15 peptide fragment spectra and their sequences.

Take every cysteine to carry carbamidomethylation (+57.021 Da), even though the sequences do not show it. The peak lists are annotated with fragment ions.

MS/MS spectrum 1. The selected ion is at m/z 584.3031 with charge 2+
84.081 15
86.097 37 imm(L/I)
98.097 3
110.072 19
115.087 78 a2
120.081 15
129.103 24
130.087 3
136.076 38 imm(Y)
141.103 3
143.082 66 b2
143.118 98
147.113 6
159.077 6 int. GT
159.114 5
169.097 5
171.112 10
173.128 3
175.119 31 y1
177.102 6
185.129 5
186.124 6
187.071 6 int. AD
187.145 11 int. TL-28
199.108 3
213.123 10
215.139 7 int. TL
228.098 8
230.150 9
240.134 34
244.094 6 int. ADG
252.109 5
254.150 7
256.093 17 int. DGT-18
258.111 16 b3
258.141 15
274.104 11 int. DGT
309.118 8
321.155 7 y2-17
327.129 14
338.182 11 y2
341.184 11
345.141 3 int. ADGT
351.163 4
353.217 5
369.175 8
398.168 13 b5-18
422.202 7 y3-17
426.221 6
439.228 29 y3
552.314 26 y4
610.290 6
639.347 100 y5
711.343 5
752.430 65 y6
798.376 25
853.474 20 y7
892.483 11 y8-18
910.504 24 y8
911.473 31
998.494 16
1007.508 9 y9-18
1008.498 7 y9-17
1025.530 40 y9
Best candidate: AADGTLSITYR
Reliability: 99%
Next best: nothing close
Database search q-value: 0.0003
Measured neutral mass: 1166.592 Da
Stretches of unproven order: none

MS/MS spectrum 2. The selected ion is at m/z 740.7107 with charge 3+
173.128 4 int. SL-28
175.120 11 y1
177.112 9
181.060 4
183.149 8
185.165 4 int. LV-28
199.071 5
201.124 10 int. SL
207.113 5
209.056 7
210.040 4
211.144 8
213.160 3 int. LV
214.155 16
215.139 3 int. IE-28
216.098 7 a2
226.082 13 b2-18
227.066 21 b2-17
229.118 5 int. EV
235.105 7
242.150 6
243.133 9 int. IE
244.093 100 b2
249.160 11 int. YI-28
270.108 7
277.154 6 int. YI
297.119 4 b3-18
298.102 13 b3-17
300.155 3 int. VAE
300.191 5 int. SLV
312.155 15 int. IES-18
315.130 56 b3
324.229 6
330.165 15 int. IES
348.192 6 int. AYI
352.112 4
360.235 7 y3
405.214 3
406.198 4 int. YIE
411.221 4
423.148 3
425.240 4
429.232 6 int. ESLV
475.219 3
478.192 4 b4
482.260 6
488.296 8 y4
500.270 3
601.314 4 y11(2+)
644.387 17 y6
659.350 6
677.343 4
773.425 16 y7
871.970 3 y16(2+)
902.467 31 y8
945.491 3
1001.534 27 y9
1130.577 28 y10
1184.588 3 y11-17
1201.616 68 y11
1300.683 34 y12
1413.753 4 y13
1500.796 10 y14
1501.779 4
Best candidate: DQAYIESLVAEVEEGVQGKR
Reliability: 99%
Next best: nothing close
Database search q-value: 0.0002
Measured neutral mass: 2219.110 Da
Stretches of unproven order: D1-Q2, I5-E6, G15-V16, G18-K19

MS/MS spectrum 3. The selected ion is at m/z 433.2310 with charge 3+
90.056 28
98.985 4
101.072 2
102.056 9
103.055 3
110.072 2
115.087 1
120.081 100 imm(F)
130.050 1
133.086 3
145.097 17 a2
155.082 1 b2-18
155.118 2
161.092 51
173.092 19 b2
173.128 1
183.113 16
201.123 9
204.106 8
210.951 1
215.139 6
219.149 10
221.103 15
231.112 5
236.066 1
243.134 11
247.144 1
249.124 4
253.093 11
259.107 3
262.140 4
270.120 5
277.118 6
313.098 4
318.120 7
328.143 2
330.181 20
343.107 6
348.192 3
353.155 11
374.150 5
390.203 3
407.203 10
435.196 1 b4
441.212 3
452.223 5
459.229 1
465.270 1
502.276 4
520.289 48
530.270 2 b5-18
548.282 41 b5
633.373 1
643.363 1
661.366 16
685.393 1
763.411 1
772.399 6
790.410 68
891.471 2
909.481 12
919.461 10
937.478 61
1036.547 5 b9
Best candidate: TAFDLDFLISR
Reliability: 85%
Next best: nothing close
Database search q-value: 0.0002
Measured neutral mass: 1296.671 Da
Stretches of unproven order: T1-A2, F3-D4, D6-I9, S10-R11

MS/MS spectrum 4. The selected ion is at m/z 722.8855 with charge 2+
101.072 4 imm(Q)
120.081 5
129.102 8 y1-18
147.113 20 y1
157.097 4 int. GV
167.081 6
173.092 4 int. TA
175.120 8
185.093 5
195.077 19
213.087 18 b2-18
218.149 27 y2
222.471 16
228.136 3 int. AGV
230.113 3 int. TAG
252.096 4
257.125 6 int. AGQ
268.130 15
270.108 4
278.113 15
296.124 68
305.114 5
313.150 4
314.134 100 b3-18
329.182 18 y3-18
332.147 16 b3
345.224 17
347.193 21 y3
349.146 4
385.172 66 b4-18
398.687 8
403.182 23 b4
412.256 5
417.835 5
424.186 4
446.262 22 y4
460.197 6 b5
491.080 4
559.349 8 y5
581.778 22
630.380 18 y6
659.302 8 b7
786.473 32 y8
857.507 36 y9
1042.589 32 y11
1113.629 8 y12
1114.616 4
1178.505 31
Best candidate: (+42.01)-STTAGQAGVALVEAK
Reliability: 99%
Next best: nothing close
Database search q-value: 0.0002
Measured neutral mass: 1443.756 Da
Stretches of unproven order: S1-T3, G8-V9

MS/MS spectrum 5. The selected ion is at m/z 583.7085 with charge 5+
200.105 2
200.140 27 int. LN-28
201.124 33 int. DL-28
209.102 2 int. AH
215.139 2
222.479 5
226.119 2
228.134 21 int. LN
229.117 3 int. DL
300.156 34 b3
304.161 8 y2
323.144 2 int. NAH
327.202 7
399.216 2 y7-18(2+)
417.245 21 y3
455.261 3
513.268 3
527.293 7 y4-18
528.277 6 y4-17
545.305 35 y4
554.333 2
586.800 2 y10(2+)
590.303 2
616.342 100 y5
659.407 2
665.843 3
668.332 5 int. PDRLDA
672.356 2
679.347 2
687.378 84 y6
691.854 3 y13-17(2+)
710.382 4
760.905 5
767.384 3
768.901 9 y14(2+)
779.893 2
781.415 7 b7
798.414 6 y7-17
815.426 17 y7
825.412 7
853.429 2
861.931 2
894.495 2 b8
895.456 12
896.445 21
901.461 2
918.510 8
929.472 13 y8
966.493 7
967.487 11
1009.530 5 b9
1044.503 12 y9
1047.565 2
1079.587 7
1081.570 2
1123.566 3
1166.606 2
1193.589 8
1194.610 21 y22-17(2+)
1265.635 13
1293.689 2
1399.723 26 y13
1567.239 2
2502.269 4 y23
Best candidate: IADLPDRLDALNAHGGLKDNQAAQLER
Reliability: 98%
Next best: nothing close
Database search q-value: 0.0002
Measured neutral mass: 2913.506 Da
Stretches of unproven order: I1-D3, P5-R7, A10-A13, G15-L17, E26-R27

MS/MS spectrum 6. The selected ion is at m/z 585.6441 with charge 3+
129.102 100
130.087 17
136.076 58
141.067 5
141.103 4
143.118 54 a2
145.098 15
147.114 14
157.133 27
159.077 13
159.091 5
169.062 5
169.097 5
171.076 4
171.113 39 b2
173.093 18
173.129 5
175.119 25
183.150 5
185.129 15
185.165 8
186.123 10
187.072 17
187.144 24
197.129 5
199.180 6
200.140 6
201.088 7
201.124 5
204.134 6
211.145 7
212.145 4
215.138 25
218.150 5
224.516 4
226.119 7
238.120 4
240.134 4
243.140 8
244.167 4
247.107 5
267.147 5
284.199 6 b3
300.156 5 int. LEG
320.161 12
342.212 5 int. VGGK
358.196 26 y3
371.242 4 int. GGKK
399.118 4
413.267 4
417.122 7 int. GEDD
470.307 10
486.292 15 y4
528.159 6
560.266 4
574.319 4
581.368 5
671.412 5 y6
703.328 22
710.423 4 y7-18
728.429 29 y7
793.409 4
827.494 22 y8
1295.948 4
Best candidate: VALEGEDDVVGGKKPLE
Reliability: 90%
Next best: nothing close
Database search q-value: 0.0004
Measured neutral mass: 1753.910 Da
Stretches of unproven order: V1-A2, E4-V9, G12-K13, P15-E17

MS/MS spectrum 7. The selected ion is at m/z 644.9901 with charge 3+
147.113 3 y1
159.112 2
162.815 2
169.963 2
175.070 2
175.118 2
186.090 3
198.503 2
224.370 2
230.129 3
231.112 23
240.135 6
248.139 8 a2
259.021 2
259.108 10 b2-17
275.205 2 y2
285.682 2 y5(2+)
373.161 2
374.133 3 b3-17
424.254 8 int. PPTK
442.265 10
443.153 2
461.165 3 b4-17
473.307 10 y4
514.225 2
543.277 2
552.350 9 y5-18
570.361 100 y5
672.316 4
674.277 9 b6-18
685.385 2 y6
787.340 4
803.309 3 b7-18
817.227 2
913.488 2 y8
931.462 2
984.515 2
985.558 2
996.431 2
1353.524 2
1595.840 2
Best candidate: QFDSVDEKAEVDPPTKK
Reliability: 90%
Next best: nothing close
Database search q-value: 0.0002
Measured neutral mass: 1931.948 Da
Stretches of unproven order: Q1-A9, E10-V11, P14-T15

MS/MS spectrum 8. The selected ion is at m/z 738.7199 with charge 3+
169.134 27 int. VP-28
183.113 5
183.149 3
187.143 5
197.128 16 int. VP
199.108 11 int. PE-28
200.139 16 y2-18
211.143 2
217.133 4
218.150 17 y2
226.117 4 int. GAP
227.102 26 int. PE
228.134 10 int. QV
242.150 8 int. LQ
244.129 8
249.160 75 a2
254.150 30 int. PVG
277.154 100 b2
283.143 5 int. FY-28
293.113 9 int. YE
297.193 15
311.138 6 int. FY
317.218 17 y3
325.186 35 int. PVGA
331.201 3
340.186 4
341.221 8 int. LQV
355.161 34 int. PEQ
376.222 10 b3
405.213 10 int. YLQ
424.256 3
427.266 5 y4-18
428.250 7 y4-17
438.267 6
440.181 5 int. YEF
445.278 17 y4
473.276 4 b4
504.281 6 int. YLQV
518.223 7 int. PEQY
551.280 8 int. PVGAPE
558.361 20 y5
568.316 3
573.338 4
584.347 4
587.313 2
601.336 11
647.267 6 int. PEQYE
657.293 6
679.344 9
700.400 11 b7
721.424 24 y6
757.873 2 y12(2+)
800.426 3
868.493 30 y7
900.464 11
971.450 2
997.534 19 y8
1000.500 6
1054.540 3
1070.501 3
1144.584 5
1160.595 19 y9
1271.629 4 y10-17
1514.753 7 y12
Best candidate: IYVPVGAPEQYEFYLQVAK
Reliability: 99%
Next best: nothing close
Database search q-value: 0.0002
Measured neutral mass: 2213.138 Da
Stretches of unproven order: I1-Y2, V5-A7, P8-Q10, A18-K19

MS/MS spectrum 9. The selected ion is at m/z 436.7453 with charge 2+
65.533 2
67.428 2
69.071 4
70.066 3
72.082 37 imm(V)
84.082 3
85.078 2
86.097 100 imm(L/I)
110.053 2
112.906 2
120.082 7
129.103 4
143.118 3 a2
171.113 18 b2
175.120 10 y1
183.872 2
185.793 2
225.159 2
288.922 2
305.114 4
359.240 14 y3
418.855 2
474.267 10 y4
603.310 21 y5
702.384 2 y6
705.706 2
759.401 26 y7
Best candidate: IGVEDALR
Reliability: 99%
Next best: nothing close
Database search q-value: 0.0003
Measured neutral mass: 871.476 Da
Stretches of unproven order: A6-L7

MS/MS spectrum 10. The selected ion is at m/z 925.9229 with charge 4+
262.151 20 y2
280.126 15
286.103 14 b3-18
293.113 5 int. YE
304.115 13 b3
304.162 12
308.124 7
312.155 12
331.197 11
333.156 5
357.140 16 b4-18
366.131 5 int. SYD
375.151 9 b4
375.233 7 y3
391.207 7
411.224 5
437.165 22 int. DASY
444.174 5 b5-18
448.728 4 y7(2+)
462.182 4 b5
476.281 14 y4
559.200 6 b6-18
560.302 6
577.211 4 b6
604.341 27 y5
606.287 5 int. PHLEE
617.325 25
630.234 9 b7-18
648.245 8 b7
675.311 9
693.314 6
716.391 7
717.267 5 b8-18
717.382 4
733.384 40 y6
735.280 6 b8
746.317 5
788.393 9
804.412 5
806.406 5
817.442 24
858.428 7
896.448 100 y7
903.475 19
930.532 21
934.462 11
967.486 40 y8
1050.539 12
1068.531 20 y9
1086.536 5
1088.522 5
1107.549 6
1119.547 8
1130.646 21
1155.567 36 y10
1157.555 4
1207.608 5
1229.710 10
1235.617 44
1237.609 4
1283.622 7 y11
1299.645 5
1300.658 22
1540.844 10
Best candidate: SDTASDASYDSVNDALPHLEESIQSTAYEQTLSR
Reliability: 90%
Next best: nothing close
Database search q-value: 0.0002
Measured neutral mass: 3699.662 Da
Stretches of unproven order: S1-T3, Y9-I23, S33-R34

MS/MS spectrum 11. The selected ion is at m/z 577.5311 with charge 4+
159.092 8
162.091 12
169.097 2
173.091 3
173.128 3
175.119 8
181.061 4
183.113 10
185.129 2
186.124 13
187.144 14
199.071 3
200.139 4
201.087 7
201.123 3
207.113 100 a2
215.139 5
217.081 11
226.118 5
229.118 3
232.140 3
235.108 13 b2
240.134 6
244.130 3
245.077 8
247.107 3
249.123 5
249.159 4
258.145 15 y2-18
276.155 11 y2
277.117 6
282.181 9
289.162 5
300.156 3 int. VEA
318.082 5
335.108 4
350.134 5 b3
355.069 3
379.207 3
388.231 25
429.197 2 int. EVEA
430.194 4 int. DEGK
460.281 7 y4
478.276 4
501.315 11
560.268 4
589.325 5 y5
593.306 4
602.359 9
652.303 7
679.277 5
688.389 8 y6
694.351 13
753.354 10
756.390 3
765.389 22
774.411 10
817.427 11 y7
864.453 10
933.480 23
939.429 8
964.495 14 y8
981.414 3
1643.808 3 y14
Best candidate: SFDEGKTTFSDKFEVEAIEK
Reliability: 90%
Next best: nothing close
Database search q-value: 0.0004
Measured neutral mass: 2306.095 Da
Stretches of unproven order: S1-F2, E4-K6, T7-K12, A17-I18, E19-K20

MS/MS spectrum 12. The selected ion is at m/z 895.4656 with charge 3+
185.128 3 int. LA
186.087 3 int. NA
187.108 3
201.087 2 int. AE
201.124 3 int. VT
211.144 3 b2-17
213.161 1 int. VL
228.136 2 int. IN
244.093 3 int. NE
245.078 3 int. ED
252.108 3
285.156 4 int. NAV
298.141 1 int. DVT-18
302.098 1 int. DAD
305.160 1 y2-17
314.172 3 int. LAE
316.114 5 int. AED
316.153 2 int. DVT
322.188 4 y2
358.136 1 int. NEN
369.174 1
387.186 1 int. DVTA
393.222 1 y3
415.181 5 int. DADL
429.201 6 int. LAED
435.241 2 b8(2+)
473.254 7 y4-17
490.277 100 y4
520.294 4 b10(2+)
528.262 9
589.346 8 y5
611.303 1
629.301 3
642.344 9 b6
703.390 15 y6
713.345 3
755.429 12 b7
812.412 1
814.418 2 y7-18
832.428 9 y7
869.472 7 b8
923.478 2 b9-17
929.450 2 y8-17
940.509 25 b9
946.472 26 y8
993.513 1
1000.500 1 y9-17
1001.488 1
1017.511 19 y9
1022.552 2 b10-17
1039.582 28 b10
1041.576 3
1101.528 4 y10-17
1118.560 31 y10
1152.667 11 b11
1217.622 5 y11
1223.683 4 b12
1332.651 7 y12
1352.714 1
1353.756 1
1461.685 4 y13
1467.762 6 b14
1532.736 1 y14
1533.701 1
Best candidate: KVDADLINAVLAEDVTANENVPAFR
Reliability: 99%
Next best: nothing close
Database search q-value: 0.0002
Measured neutral mass: 2683.375 Da
Stretches of unproven order: K1-L6, F24-R25

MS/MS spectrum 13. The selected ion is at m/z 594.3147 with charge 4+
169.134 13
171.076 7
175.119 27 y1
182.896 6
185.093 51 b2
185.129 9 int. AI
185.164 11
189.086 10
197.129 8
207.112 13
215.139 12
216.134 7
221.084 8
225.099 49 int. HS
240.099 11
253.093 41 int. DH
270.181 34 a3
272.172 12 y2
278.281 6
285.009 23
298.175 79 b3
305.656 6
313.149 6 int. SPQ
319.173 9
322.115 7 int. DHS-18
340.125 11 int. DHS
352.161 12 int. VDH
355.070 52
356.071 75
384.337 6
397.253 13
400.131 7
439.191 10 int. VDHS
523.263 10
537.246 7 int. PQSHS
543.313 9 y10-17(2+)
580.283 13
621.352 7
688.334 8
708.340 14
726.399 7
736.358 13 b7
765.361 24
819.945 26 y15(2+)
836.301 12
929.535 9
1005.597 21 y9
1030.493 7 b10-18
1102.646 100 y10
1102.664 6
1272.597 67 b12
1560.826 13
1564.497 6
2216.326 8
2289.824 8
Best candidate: (+42.01)-AAIVDHSPQSHSPPGPNIVRPR
Reliability: 90%
Next best: nothing close
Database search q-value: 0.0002
Measured neutral mass: 2373.230 Da
Stretches of unproven order: A1-A2, V4-S7, P8-S12, P14-R20

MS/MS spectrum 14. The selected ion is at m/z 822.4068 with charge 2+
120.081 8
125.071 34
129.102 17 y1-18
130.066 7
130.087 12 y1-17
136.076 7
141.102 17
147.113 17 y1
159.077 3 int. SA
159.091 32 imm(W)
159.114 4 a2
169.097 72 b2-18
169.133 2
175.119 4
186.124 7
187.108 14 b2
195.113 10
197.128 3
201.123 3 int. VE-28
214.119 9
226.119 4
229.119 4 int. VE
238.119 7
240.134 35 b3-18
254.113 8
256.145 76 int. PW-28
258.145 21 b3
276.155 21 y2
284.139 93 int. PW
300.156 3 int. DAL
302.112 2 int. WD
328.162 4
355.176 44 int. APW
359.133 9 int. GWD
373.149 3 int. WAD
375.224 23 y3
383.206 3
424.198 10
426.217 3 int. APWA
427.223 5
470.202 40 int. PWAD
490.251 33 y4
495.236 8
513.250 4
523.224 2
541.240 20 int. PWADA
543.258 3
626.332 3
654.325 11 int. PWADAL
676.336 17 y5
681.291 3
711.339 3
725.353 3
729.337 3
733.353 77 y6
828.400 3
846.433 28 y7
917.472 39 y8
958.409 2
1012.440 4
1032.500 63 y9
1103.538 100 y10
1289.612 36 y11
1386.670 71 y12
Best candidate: VSAPWADALGWDVEK
Reliability: 99%
Next best: nothing close
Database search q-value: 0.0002
Measured neutral mass: 1642.799 Da
Stretches of unproven order: V1-S2

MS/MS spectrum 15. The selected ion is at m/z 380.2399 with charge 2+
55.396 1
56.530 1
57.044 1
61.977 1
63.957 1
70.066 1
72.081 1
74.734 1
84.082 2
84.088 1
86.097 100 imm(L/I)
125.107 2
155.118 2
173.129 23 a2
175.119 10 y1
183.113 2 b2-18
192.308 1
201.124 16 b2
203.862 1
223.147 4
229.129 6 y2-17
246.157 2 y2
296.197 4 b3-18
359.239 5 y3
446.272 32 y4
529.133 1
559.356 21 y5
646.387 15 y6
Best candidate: LSISIAR
Reliability: 99%
Next best: nothing close
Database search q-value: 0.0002
Measured neutral mass: 758.465 Da
Stretches of unproven order: none

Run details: The sample analysed here came from Verticillium dahliae JR2. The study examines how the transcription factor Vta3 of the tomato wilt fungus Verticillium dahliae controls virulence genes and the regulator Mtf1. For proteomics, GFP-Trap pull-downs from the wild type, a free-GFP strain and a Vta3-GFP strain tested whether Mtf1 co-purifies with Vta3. Mycelium grown 5 days in potato dextrose medium; protein extraction, GFP-Trap agarose pull-down, chloroform-methanol extraction, trypsin digest with RapiGest, StageTip cleanup; nanoLC-MS/MS on Q Exactive HF (HCD), MaxQuant/Perseus label-free analysis. The proteins underwent trypsin digestion. Acquisition was done on Q Exactive HF. These are deconvoluted peaks, so an ion of higher charge, the precursor included, can appear at its 1+ m/z.